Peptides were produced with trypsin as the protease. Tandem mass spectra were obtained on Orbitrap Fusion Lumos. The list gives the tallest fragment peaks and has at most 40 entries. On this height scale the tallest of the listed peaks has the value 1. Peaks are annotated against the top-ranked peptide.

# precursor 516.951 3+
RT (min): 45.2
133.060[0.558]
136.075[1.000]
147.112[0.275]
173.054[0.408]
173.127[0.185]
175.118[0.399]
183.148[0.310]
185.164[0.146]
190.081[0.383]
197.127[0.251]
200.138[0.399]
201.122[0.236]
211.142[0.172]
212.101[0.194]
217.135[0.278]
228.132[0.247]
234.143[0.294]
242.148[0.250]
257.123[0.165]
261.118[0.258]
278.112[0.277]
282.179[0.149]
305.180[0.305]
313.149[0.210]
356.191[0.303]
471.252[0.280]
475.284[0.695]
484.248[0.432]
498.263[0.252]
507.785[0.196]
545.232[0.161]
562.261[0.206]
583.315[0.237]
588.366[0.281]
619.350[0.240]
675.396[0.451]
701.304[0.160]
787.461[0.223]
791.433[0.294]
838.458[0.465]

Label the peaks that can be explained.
[(147.112, "y1 +K"), (234.143, "y2 +S"), (475.284, "y5 +GAL"), (588.366, "y6 +I"), (675.396, "y7 +S"), (838.458, "y8 +Y"), (228.132, "b2 +NL"), (356.191, "b3 +Q"), (484.248, "b4 +Q"), (583.315, "b5 +V"), (201.122, "y4-NH3++"), (200.138, "a2"), (242.148, "int(LQ)"), (257.123, "int(QQ)"), (136.075, "Y immonium")]

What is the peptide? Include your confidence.
#1 NLQQVQYSIGALSK, probability 0.99

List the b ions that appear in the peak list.
b2, b3, b4 and b5.

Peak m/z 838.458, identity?
The m/z 838.458 peak is y8, meaning the last 8 residues (YSIGALSK), charge 1+.

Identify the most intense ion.
You are looking at Y immonium at m/z 136.075, which corresponds to the immonium ion of tyrosine.